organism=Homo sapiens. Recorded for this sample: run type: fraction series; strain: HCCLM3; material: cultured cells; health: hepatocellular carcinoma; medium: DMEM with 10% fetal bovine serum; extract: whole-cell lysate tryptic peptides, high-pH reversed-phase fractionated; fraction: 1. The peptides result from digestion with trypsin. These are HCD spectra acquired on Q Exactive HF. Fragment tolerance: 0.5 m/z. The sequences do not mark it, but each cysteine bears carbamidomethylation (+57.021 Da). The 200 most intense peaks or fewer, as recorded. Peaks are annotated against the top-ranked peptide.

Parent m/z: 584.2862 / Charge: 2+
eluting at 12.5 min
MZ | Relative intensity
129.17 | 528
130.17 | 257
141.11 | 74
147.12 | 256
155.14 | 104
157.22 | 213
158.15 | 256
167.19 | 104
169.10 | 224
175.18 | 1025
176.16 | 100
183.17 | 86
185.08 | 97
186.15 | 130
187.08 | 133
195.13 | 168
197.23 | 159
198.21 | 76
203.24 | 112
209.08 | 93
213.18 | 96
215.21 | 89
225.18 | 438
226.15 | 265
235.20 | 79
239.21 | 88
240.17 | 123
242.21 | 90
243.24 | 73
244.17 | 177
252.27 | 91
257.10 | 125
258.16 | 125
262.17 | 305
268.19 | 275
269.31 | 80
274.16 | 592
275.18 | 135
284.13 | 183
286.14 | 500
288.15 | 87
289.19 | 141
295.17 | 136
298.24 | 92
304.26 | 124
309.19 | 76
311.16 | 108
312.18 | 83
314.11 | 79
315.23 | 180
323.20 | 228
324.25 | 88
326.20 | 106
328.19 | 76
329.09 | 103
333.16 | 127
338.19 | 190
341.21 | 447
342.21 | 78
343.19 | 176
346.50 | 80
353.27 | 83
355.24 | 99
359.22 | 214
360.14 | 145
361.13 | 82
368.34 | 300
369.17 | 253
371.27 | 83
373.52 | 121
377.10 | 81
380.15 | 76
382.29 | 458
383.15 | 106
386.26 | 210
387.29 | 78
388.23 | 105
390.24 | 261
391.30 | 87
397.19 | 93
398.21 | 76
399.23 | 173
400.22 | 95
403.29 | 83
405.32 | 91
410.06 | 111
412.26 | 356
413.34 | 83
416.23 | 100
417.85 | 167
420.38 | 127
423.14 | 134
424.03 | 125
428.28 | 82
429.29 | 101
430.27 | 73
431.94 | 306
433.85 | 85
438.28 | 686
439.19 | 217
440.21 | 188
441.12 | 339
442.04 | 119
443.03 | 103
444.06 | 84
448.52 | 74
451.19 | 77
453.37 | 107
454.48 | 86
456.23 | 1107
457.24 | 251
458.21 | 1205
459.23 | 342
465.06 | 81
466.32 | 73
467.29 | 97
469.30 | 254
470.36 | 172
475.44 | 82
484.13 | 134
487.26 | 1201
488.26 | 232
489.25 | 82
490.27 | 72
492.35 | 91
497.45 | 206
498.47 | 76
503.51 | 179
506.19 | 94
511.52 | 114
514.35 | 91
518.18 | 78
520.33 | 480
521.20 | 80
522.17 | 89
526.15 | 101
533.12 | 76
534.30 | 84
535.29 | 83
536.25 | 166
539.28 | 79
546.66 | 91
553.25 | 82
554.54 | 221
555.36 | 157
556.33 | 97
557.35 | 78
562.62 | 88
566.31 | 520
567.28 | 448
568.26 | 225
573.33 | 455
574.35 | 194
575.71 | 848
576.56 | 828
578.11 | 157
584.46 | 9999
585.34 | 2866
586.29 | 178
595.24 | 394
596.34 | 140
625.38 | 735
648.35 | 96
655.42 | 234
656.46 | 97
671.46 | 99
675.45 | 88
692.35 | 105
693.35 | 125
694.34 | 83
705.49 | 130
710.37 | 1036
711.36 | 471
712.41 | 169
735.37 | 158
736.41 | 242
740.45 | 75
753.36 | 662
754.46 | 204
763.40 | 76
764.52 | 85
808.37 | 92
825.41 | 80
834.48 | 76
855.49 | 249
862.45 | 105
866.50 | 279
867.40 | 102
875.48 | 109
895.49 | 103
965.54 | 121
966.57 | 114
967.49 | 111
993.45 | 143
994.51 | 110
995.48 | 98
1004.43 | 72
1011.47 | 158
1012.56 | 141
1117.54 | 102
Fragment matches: y1 (175.18); y3 (405.32); y5 (573.33); y6 (710.37); y7 (825.41); y9 (1011.47); b3 (343.19); b4 (458.21); b5 (595.24); b6 (692.35); b7 (763.40); b7++ (382.29); b8 (862.45); b9 (993.45); y2-H2O (288.15); y3-NH3 (388.23); y6-NH3 (693.35); y7-NH3 (808.37); b3-NH3 (326.20); b4-NH3 (441.12); a1 (129.17); a2 (186.15); a3 (315.23); b4-NH3 13C (442.04); y5 13C (574.35); b5 13C (596.34); y6 13C (711.36); b9 13C (994.51)
Ranking:
- RGEDHPAVMR, 99%
Mods: none | Calculated mass: 1166.5615 Da | Precursor mass error: -3.1 ppm | Taxon: Homo sapiens